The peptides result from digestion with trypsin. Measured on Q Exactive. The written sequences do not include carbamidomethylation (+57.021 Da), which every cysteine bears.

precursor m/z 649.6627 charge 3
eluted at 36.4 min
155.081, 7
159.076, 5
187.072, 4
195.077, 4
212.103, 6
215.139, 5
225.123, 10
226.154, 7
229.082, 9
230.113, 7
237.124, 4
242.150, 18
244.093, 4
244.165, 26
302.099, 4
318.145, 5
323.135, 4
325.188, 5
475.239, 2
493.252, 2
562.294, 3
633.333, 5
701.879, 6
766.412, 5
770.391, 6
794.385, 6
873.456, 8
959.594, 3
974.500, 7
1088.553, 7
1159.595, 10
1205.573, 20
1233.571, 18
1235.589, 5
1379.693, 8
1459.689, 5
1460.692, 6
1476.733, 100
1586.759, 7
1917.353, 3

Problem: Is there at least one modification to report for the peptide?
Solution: No modification to report.

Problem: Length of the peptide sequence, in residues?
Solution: Residues: 17.

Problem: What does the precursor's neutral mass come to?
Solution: 1945.966 Da [(m/z − 1.00728) × 3].

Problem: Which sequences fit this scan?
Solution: IQTQPGYANTLRECAPK
Confidence in the match: 99%

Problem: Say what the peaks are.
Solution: 244.165 = y2, 475.239 = y4, 873.456 = y7, 974.500 = y8, 1088.553 = y9, 1159.595 = y10, 1379.693 = y12, 1476.733 = y13, 242.150 = b2, 226.154 = y2-18, 1459.689 = y13-17, 1586.759 = y14-18, 794.385 = y14-17^2+, 225.123 = b2-17, 325.188 = b3-18, 770.391 = b7-18, 155.081 = internal-PG, 212.103 = internal-QT-18, 215.139 = internal-TL, 230.113 = internal-QT, 318.145 = internal-PGY, 1460.692 = y13-17 13C

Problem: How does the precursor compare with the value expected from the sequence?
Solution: Theoretical m/z 649.6633; mass error -0.9 ppm.

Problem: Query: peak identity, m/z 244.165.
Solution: It is y2 at m/z 244.165: the last 2 residues (PK), charge 1+.

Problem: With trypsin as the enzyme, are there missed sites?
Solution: Total missed: 1 (after R12).

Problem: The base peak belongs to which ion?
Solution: m/z 1476.733 represents y13, namely the last 13 residues (PGYANTLRECAPK), charge 1+.